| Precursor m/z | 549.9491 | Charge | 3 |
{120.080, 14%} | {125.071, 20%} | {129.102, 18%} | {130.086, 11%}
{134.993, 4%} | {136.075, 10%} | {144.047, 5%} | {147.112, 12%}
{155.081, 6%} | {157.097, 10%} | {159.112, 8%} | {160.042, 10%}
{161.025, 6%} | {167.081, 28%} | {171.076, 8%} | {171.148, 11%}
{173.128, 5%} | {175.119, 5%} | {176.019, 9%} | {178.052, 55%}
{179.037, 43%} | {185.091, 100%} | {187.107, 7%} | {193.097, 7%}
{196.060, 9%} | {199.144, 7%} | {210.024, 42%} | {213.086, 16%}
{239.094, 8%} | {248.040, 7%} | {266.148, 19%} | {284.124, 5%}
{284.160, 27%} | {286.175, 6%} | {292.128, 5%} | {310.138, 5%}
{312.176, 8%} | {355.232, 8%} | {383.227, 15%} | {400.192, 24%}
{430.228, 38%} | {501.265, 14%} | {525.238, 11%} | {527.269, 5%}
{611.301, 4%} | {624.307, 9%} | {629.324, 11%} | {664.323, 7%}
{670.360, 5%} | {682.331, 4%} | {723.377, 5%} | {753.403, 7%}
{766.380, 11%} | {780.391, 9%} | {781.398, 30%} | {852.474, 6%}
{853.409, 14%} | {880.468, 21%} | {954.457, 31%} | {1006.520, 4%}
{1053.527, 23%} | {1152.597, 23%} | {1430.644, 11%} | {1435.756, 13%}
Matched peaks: 129.102 (y1-H2O) | 130.086 (y1-NH3) | 147.112 (y1) | 185.091 (a2) | 213.086 (b2) | 266.148 (int(PSV-H2O)) | 284.124 (int(PGE)) | 284.160 (int(PSV)) | 286.175 (int(SVV)) | 292.128 (b3-H2O) | 310.138 (b3) | 383.227 (int(PSVV)) | 430.228 (y4) | 501.265 (y5) | 527.269 (y10 2+) | 629.324 (y6) | 766.380 (y7) | 853.409 (y8) | 954.457 (y9) | 1053.527 (y10) | 1152.597 (y11) | 1435.756 (y14)
Putative peptide: DPPSVVVTSHQAPGEK
Match confidence: secure, 99%
PTMs: none | Molecular formula: C71H114N20O25 | Backbone bonds with an ion: 11 of 15 | Protein match: Zinc-alpha-2-glycoprotein (AZGP1, P25311) | Observed mass: 1646.825 Da | Termini: one end was not made by the enzyme | Residues the ladder does not order: D1-P2, S4-V5, P13-E15

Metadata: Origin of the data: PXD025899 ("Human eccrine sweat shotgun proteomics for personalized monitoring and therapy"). The sample was taken from Homo sapiens. Eccrine sweat from healthy adult volunteers, collected by a standardized pilocarpine iontophoresis method, was profiled by shotgun proteomics to build a deep reference sweat proteome. Individual samples were run in three series, each with a pooled sample analysed in narrow m/z ranges to build a library for match-between-runs. Inter-individual variability was related to sweat secretion parameters. Recorded for this sample: material: eccrine sweat; clinical group: healthy. The digesting enzyme was trypsin. Mass spectrometer: Q Exactive Plus. Fragment peaks have been charge-reduced to 1+ wherever their charge could be determined.